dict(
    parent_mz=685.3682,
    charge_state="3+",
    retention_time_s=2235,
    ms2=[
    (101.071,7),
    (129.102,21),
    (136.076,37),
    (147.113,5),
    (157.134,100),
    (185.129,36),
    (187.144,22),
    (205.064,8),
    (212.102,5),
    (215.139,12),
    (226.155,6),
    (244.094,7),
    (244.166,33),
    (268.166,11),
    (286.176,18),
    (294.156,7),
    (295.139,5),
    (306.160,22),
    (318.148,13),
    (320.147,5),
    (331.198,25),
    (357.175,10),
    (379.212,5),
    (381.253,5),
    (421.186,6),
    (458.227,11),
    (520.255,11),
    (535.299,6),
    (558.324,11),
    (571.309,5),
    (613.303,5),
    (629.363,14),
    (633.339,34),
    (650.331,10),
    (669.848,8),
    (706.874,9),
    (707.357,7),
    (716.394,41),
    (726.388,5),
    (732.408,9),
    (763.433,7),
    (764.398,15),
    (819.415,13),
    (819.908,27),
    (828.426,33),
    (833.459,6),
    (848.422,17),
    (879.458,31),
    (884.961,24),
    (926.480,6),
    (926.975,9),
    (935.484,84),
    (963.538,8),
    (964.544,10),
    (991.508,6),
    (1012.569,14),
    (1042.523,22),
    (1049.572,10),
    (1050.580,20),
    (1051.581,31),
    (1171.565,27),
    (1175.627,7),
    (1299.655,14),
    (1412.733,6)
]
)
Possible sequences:
* AITLQDLKEYYSANISPK, high, 99%
Molecular formula: C93H148N22O30
Monoisotopic mass: 2053.0732 Da
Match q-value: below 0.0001
Observed mass: 2053.083 Da
Peak assignments:
imm Q: 101.07
y1-18: 129.10
imm Y: 136.08
y1: 147.11
a2: 157.13
b2: 185.13
internal IT-28: 187.14
internal IT: 215.14
y2-18: 226.16
internal QD: 244.09
y2: 244.17
b3-18: 268.17
b3: 286.18
y3: 331.20
internal LQD: 357.18
b4-18: 381.25
internal TLQD: 458.23
y5: 558.32
y6: 629.36
y11(2+): 650.33
b11(2+): 669.85
y12(2+): 706.87
y7: 716.39
y14-18(2+): 819.42
y14-17(2+): 819.91
y14(2+): 828.43
y8: 879.46
y15(2+): 884.96
y16-18(2+): 926.48
y16-17(2+): 926.98
y16(2+): 935.48
b9: 1012.57
y9: 1042.52
y10: 1171.57
b10: 1175.63
y11: 1299.66
y12: 1412.73
Looks chimeric with: GVHVNAEKFNELIEDPNTVLVDMR, 4+, precursor 685.60. Ions: b3 294.16, y2 306.16, y3 421.19, y4 520.26, y5 633.34, y6 732.41, y7 833.46

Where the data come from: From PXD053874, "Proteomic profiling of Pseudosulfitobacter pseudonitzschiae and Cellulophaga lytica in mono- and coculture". Species listed for the study: Cellulophaga lytica and Pseudosulfitobacter pseudonitzschiae. Sample conditions: material: cells from agar colonies; medium: RMAR agar (1.2% agar). Protein digestion was performed with trypsin. Instrument: Orbitrap Exploris 480, HCD.